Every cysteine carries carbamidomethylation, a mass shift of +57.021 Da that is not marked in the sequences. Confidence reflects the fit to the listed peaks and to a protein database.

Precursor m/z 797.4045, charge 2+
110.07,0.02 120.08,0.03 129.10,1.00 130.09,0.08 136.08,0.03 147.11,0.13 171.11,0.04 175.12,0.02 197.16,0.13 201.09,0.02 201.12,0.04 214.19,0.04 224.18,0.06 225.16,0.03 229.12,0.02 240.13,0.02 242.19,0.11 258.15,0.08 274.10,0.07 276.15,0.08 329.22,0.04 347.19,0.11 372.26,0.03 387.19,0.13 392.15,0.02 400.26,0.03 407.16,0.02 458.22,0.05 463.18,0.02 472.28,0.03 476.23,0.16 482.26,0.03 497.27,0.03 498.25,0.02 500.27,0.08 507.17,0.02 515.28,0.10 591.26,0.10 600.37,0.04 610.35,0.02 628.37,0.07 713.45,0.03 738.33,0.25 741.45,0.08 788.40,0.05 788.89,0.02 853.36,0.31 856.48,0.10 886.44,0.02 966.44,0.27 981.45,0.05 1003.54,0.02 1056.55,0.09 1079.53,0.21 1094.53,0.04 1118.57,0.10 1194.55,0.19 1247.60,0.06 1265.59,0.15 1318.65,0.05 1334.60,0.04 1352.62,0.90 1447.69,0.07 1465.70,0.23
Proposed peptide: KISADLIDFDEAEK (0.99)
PTMs: none | Calculated mass: 1592.7934 Da | Mass error: +0.7 ppm | Bond coverage: 13 of 13 | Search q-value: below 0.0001 | Source protein: Arf-GAP domain-containing protein (SMACR_09463, A0A8S8ZI51) | Measured neutral mass: 1592.794 Da | Stretches of unproven order: none
Interpreted peaks:
110.07,0.02 [?] 120.08,0.03 [imm F] 129.10,1.00 [y1-H2O] 130.09,0.08 [y1-NH3] 136.08,0.03 [?] 147.11,0.13 [y1] 171.11,0.04 [?] 175.12,0.02 [?] 197.16,0.13 [?] 201.09,0.02 [EA internal] 201.12,0.04 [IS internal] 214.19,0.04 [a2] 224.18,0.06 [b2-H2O] 225.16,0.03 [b2-NH3] 229.12,0.02 [DL internal] 240.13,0.02 [?] 242.19,0.11 [b2] 258.15,0.08 [y2-H2O] 274.10,0.07 [SAD internal] 276.15,0.08 [y2] 329.22,0.04 [b3] 347.19,0.11 [y3] 372.26,0.03 [a4] 387.19,0.13 [ISAD internal] 392.15,0.02 [FDE internal] 400.26,0.03 [b4] 407.16,0.02 [?] 458.22,0.05 [y4-H2O] 463.18,0.02 [FDEA internal] 472.28,0.03 [?] 476.23,0.16 [y4] 482.26,0.03 [?] 497.27,0.03 [b5-H2O] 498.25,0.02 [b5-NH3] 500.27,0.08 [?] 507.17,0.02 [DFDE internal] 515.28,0.10 [b5] 591.26,0.10 [y5] 600.37,0.04 [a6] 610.35,0.02 [b6-H2O] 628.37,0.07 [b6] 713.45,0.03 [a7] 738.33,0.25 [y6] 741.45,0.08 [b7] 788.40,0.05 [prec-H2O 2+] 788.89,0.02 [prec-NH3 2+] 853.36,0.31 [y7] 856.48,0.10 [b8] 886.44,0.02 [?] 966.44,0.27 [y8] 981.45,0.05 [?] 1003.54,0.02 [b9] 1056.55,0.09 [?] 1079.53,0.21 [y9] 1094.53,0.04 [?] 1118.57,0.10 [b10] 1194.55,0.19 [y10] 1247.60,0.06 [b11] 1265.59,0.15 [y11] 1318.65,0.05 [b12] 1334.60,0.04 [y12-H2O] 1352.62,0.90 [y12] 1447.69,0.07 [b13] 1465.70,0.23 [y13]

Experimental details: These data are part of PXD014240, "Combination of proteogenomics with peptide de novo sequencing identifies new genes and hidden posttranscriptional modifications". Species: Sordaria macrospora. Conditions of this sample: strain: R19027 (wild type); genotype: wild type; genome: PRJNA391581; material: mycelium; time: 7 days; medium: BMM liquid medium; method: trypsin digestion, pH 8. Enzyme used for proteolysis: trypsin.